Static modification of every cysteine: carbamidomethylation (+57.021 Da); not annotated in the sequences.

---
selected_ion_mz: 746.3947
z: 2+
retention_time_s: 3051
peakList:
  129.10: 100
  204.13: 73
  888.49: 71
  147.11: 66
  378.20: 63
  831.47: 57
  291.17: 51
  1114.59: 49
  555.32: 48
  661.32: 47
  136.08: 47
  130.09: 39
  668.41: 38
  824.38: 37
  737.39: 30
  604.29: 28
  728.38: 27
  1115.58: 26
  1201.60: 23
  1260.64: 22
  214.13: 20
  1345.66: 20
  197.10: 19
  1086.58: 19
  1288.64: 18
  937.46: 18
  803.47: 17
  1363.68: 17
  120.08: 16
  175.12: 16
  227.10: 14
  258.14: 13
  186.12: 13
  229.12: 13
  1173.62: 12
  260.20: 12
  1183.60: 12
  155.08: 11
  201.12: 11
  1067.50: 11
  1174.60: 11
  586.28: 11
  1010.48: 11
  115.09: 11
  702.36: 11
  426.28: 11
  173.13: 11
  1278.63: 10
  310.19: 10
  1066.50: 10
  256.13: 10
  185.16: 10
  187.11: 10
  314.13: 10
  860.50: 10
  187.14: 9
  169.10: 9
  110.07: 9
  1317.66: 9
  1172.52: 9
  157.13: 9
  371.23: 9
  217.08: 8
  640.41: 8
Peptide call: GRIVEIYGPESSGK
Confidence: 99%
Alternative assignments: none
Modified residues: none | Bond coverage: 10 of 13 | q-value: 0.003
Fragment annotation: 129.10 (y1-H2O) | 130.09 (y1-NH3) | 136.08 (Imm-Y) | 147.11 (y1) | 155.08 (internal GP) | 186.12 (y2-H2O) | 187.11 (y2-NH3) | 197.10 (b2-NH3) | 201.12 (internal VE-CO) | 204.13 (y2) | 214.13 (b2) | 217.08 (internal ES) | 227.10 (internal PE) | 229.12 (internal VE) | 291.17 (y3) | 310.19 (b3-NH3) | 314.13 (internal PES) | 378.20 (y4) | 426.28 (b4) | 555.32 (b5) | 586.28 (y6-H2O) | 604.29 (y6) | 640.41 (a6) | 661.32 (y7) | 668.41 (b6) | 737.39 (prec-H2O^2) | 803.47 (a7) | 824.38 (y8) | 831.47 (b7) | 860.50 (a8) | 888.49 (b8) | 937.46 (y9) | 1066.50 (y10) | 1067.50 (y10 13C) | 1114.59 (b10) | 1173.62 (a11) | 1183.60 (b11-H2O) | 1201.60 (b11) | 1260.64 (y12-H2O) | 1288.64 (b12) | 1345.66 (b13)

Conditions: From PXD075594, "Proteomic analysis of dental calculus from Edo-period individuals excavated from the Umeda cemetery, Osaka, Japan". Recorded for this sample: organism: Homo sapiens; material: dental calculus (archaeological). The enzyme used for digestion was trypsin. For these measurements the instrument was Q Exactive Plus and fragmentation was done by HCD.